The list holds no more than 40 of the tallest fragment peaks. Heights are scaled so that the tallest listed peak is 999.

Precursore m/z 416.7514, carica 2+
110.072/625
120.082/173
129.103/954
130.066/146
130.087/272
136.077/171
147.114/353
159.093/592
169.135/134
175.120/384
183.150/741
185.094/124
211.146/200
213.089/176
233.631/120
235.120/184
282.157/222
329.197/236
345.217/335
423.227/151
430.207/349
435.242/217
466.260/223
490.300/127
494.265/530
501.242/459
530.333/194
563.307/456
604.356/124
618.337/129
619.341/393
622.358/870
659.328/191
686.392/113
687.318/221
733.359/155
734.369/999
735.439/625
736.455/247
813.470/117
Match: PLKAFEK
Confidence: almost certain
Modified residues: none | Theoretical neutral mass: 831.4854 Da | Error: +3.4 ppm | Share of listed intensity explained: 38% | Bond coverage: 5 of 6 | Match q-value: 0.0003 | Source protein: Small ribosomal subunit protein uS7 (rpsG, A0A4P6HMJ3) | Position in protein: 58-64 | Precursor neutral mass: 831.488 Da | Cleavage: one end was not made by the enzyme | Residues whose order the peaks leave open: F5-E6
Assigned peaks:
147.114 y1
423.227 y3
494.265 y4
622.358 y5
735.439 y6
211.146 b2
686.392 b6
129.103 y1-H2O
130.087 y1-NH3
183.150 a2
120.082 Imm-F

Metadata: Experimental condition: material: cells; genotype: wild type; treatment: electron donor: ethanol; dose: 20 mM; medium: sulfate basal medium with cobalt and vitamin B12; time: mid-exponential phase. The protease used was trypsin. Tandem mass spectra were obtained on Orbitrap Exploris 480 by means of HCD fragmentation.